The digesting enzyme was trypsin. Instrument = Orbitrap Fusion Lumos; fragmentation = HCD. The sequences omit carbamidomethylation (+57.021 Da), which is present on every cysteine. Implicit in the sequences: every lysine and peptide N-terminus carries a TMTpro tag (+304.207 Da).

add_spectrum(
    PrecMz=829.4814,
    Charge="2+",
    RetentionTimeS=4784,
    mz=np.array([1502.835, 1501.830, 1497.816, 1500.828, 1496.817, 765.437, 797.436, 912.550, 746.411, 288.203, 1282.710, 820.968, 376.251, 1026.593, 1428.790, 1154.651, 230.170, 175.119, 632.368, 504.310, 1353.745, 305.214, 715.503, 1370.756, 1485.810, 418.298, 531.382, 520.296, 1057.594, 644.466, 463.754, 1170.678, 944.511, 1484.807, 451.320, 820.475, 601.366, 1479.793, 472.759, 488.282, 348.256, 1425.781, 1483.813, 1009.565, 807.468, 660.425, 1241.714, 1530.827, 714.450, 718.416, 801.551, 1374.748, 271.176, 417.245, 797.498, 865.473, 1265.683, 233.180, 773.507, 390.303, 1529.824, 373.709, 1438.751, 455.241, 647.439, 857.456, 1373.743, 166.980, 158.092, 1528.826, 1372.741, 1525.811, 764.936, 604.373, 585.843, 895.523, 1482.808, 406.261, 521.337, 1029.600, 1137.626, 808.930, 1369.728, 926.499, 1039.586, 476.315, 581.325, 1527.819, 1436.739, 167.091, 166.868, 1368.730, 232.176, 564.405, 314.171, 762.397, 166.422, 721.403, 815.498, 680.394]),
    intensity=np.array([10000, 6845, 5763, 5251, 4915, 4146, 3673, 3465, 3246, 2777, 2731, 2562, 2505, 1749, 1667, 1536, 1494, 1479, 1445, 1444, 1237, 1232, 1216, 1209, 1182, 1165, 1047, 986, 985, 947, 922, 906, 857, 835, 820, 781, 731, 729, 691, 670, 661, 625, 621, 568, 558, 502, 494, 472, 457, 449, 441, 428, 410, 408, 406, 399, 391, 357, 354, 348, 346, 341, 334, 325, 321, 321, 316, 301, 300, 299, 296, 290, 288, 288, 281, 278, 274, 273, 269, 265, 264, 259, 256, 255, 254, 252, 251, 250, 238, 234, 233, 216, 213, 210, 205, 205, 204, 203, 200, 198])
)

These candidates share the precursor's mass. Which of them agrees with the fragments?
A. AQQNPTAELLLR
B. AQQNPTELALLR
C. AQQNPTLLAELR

It's C: AQQNPTLLAELR. b and y ions matched: 14 for A, 14 for B and 20 for C.

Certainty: near certain, 99%
Ions assigned: 175.119 y1, 288.203 y2, 417.245 y3, 488.282 y4, 601.366 y5, 714.450 y6, 815.498 y7, 912.550 y8, 1026.593 y9, 1154.651 y10, 1282.710 y11, 376.251 b1, 504.310 b2, 632.368 b3, 746.411 b4, 944.511 b6, 1057.594 b7, 1170.678 b8, 1241.714 b9, 1370.756 b10, 158.092 y1-17, 271.176 y2-17, 895.523 y8-17, 1009.565 y9-17, 1137.626 y10-17, 1265.683 y11-17, 926.499 b6-18, 1039.586 b7-18, 348.256 a1, 476.315 a2, 604.373 a3, 718.416 a4, 1029.600 a7, 820.475 precursor-18^2+, 820.968 precursor-17^2+, 314.171 internal-LAE, 305.214 tag ion